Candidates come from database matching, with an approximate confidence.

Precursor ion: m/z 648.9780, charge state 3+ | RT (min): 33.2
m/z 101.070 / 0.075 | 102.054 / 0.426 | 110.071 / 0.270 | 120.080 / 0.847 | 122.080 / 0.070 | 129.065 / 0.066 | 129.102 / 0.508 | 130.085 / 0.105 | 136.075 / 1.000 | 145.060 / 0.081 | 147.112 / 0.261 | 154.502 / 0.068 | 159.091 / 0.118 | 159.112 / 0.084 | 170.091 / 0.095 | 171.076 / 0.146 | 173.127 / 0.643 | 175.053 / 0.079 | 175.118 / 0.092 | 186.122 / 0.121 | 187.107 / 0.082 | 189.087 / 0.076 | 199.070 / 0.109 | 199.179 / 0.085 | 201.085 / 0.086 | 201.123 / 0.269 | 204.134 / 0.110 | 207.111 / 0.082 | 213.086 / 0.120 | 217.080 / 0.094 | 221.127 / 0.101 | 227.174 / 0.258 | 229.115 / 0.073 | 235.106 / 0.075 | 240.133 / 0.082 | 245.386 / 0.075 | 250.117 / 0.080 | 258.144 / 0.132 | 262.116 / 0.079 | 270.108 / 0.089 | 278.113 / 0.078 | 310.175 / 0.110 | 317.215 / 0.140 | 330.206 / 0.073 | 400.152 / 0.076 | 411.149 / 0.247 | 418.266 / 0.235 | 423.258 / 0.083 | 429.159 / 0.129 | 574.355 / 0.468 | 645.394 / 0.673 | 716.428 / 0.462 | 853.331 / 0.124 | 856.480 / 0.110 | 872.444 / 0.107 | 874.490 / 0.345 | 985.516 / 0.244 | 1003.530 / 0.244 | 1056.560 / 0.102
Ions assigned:
147.112,y1
204.134,y2
317.215,y3
159.112,y3++
418.266,y4
574.355,y6
645.394,y7
716.428,y8
874.490,y10
1003.530,y11
217.080,b2
129.102,y1-H2O
130.085,y1-NH3
186.122,y2-H2O
187.107,y2-NH3
201.123,y4-NH3++
856.480,y10-H2O
985.516,y11-H2O
1056.560,y12-H2O
199.070,b2-H2O
429.159,b4-H2O
853.331,b7-H2O
102.054,a1
189.087,a2
101.070,AG-CO internal
129.065,AG internal
201.085,AE internal
207.111,YA-CO internal
235.106,YA internal
240.133,GVT-H2O internal
250.117,NY-CO internal
258.144,GVT internal
262.116,FN internal
278.113,NY internal
120.080,Imm-F
136.075,Imm-Y
Candidate: ESETFNYAEGTAAGVTLGK - very strong, 99%
Molecular formula: C84H129N21O32
Error: +0.5 ppm
Matched intensity: 72%
Bonds covered: 10 of 18
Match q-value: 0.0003
Observed mass: 1943.912 Da
Order not fixed by the main ion series: E1-S2, E3-A8, G10-T11, G14-V15

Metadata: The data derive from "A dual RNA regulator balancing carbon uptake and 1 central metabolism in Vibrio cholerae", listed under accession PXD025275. This one is from Vibrio cholerae O1 biovar El Tor str. N16961. Sample conditions: material: cell lysate immunoprecipitate; genotype: wild type with empty vector control; treatment: anti-FLAG pull-down; medium: LB; time: mid-log phase. Digestion protease: trypsin. The spectra come from Q Exactive Plus, and fragmentation was by HCD.